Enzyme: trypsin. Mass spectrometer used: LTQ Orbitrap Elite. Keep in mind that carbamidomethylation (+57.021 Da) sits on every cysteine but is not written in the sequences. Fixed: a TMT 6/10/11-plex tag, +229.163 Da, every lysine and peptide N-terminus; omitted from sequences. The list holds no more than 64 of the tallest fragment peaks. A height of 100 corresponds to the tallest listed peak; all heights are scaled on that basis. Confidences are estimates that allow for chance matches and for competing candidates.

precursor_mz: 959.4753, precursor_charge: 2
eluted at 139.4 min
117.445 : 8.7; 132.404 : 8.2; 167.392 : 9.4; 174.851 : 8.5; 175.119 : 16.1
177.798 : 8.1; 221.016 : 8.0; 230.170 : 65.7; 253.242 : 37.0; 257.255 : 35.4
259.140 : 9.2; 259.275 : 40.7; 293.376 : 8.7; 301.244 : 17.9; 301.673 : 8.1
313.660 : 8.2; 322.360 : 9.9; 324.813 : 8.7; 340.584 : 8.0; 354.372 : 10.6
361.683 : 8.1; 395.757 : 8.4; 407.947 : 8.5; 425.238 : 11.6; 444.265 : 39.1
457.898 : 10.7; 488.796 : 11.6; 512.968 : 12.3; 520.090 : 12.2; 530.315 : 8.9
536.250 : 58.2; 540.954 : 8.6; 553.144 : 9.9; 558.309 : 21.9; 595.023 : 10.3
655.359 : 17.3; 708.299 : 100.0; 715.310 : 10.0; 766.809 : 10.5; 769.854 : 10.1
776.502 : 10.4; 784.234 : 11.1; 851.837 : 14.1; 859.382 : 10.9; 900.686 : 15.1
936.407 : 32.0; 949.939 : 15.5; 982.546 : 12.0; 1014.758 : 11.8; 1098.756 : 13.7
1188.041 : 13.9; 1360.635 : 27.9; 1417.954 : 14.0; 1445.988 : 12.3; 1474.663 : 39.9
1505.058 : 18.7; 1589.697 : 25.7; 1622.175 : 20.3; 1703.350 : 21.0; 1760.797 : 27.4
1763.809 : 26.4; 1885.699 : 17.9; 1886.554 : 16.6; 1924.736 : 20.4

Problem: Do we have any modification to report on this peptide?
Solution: The answer is no.

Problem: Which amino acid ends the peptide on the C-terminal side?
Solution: The residue is arginine (R).

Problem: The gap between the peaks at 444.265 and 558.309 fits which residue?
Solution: Delta = 114.044; match: asparagine (N) (residue mass 114.043).

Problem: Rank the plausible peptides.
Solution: VDNPVVELDGDEMTR, probability 0.99

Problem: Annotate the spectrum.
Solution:
ion	m/z
y6	708.30
tag ion	230.17
y4	536.25
y13	1474.66
b2	444.27
y8	936.41
y12	1360.64
y14	1589.70
b3	558.31
a1	301.24
b4	655.36
y1	175.12
b7	982.55
internal-PVVE	425.24
y2-NH3	259.14
a3	530.32

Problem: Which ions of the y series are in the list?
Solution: y1, y4, y6, y8, y12, y13 and y14.